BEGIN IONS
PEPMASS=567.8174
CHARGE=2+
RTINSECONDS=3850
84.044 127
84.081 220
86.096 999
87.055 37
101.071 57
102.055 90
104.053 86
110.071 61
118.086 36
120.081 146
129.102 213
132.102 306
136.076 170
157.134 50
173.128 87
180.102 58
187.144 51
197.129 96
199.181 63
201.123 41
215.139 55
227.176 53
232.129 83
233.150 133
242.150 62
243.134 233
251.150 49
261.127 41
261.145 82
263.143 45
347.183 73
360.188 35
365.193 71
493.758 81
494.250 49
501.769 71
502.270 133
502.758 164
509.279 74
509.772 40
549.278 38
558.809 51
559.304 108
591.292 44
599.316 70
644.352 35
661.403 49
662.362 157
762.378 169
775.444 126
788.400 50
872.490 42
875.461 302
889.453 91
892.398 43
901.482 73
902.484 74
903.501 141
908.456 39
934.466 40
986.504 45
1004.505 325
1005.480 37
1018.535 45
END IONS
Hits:
- HLNPSLLQNV | confident
Calculated mass: 1133.6193 Da | Error: +0.8 ppm | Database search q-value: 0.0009 | Protein match: PAN2-PAN3 deadenylation complex catalytic subunit PAN2 (PAN2, Q504Q3) | Precursor neutral mass: 1133.620 Da
Peak assignments:
y1 118.086
y2 232.129
y3 360.188
b2 251.150
b3 365.193
b5 549.278
b6 662.362
b7 775.444
b8 903.501
b9++ 509.279
b3-H2O 347.183
b6-H2O 644.352
parent-H2O++ 558.809
parent-NH3++ 559.304
immonium Q-NH3 84.044
immonium L/I 86.096
immonium N 87.055
immonium Q 101.071
immonium H 110.071

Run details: Sample origin: Homo sapiens. Experimental condition: run type: fraction series; strain: SK-N-MC expressing HLA-A*02:01; material: cells; health: Ewing sarcoma; treatment: interferon gamma; dose: 100 IU/mL; time: 24 h; extract: HLA class I peptides (bb7.2 immunoprecipitation); fraction: 2. Data were acquired on peptides that had not been treated with a protease. Measured on Orbitrap Fusion (HCD).